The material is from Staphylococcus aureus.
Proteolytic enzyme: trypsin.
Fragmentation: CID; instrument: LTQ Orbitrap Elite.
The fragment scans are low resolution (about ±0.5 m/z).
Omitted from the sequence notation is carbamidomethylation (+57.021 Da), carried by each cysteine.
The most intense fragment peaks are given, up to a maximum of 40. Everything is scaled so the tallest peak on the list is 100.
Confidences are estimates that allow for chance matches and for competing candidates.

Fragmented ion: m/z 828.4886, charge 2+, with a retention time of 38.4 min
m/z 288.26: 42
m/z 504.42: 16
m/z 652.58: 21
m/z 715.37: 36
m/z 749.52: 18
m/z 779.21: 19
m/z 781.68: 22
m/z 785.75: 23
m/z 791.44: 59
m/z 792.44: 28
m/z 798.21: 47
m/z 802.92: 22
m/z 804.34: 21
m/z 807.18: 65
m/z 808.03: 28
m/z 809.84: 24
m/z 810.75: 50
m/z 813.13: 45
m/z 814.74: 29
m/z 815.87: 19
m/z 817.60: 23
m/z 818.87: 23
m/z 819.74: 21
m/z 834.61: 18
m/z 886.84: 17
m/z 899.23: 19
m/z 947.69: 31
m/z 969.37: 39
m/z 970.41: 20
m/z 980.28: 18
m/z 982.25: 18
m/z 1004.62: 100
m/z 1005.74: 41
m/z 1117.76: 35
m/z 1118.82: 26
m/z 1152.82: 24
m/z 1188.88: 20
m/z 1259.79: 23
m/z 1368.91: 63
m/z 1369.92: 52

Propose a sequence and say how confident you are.
LLVAAAIGISKDTDIR [confident, 99%]

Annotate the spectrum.
y2+ 288.26, y4+ 504.42, b7+ 652.58, y14++ 715.37, y7-NH3+ 817.60, y7+ 834.61, y8+ 947.69, y9+ 1004.62, y9+ isotope 1005.74, y10+ 1117.76, y10+ isotope 1118.82, b12+ 1152.82, y11+ 1188.88, y12+ 1259.79, b14+ 1368.91, b14+ isotope 1369.92

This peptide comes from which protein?
Inosine-5'-monophosphate dehydrogenase (guaB, P65169), residues 220 to 235.